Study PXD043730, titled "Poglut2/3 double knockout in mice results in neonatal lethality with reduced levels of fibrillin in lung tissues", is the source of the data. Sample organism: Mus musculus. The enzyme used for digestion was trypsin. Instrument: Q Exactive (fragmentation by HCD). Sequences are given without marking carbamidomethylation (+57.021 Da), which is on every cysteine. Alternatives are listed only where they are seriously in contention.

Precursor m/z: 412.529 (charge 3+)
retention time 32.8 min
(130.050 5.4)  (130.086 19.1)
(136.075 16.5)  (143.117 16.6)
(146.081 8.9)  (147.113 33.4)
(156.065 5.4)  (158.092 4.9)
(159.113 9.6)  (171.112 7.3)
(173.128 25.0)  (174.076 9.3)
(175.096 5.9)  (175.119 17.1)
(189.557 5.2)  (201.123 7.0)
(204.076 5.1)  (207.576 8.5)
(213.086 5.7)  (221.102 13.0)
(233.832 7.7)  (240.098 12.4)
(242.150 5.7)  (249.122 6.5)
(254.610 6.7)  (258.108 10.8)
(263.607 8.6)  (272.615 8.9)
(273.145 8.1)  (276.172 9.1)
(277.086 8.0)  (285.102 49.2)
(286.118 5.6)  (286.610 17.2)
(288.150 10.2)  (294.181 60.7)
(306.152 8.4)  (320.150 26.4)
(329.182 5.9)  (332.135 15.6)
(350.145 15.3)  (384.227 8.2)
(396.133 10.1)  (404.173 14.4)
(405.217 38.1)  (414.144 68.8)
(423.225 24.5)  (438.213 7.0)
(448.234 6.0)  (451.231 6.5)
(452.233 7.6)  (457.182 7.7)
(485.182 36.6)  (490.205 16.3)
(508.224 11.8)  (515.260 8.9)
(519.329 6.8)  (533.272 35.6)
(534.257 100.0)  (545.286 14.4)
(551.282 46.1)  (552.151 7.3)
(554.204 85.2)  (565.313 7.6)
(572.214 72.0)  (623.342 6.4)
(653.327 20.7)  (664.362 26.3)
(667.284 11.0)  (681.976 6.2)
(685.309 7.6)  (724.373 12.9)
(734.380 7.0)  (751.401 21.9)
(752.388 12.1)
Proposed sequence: HM[+15.9949]EASLQEFK
Match confidence: 98%
PTMs: oxidation on M2 | Calculated monoisotopic mass: 1234.5652 Da | Explained intensity: 67% | Bonds covered: 8 of 9 | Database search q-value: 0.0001 | Source protein: Insulin-like growth factor-binding protein 5 (Igfbp5, Q07079) | Measured neutral mass: 1234.565 Da | Residues the ladder does not order: H1-M2
Assignments: y1 (147.113) | y2 (294.181) | y3 (423.225) | y4 (551.282) | y5 (664.362) | y6 (751.401) | b2 (285.102) | b3 (414.144) | b3^2 (207.576) | b4 (485.182) | b5 (572.214) | b5^2 (286.610) | y1-17 (130.086) | y2-18 (276.172) | y3-18 (405.217) | y4-18 (533.272) | y4-17 (534.257) | y6-17 (734.380) | b2-64 (221.102) | b3-64 (350.145) | b3-18 (396.133) | b5-18 (554.204) | b6-18 (667.284) | int(SL-28) (173.128) | int(SL) (201.123) | int(QE-18) (240.098) | int(LQ) (242.150) | int(QE) (258.108) | int(M[+15.9949]E) (277.086) | int(SLQ) (329.182)